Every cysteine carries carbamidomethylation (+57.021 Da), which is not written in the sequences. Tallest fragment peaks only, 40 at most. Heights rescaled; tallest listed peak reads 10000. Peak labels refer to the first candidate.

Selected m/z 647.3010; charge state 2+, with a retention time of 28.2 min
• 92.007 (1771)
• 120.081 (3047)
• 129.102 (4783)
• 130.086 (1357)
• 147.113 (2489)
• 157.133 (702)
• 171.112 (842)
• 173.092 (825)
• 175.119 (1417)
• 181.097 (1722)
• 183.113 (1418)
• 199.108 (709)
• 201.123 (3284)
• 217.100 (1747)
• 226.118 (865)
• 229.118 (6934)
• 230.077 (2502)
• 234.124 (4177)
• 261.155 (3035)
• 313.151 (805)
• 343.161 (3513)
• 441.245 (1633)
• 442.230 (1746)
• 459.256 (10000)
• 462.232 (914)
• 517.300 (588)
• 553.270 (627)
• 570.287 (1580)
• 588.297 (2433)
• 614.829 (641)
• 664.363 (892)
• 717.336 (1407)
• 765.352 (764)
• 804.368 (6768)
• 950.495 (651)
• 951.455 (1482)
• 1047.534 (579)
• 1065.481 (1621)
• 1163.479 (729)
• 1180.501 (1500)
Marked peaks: [(147.11, "y1"), (261.16, "y2"), (459.26, "y4"), (588.30, "y5"), (717.34, "y6"), (804.37, "y7"), (1065.48, "y9"), (1180.50, "y10"), (229.12, "b2"), (343.16, "b3"), (129.10, "y1-H2O"), (130.09, "y1-NH3"), (441.25, "y4-H2O"), (442.23, "y4-NH3"), (570.29, "y5-H2O"), (1163.48, "y10-NH3"), (201.12, "a2"), (171.11, "int. PT-CO"), (181.10, "int. PT-H2O"), (199.11, "int. PT"), (230.08, "int. DN"), (313.15, "int. PTN"), (120.08, "imm(F)")]
Assignment: IDNFSEEPTNK
Estimated probability: 99%
Chemical formula: C55H84N14O22 | Calculated monoisotopic mass: 1292.5885 Da | Precursor error: -0.8 ppm | Share of listed intensity explained: 76% | Cleavages seen: 9 of 10 | Protein's organism: Phaeocystis antarctica | Precursor neutral mass: 1292.587 Da | Residues the ladder does not order: P8-T9

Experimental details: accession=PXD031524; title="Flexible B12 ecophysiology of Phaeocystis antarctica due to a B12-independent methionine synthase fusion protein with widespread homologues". The sample originates from Phaeocystis antarctica. The study examines how the Antarctic haptophyte Phaeocystis antarctica responds to a matrix of iron and vitamin B12 conditions, testing whether it requires B12. Cultures were analysed by label-free shotgun proteomics with proteogenomics, which detected a B12-independent methionine synthase fusion protein (MetE-fusion). Peptides were generated by digestion with trypsin. The measurements were made on Q Exactive.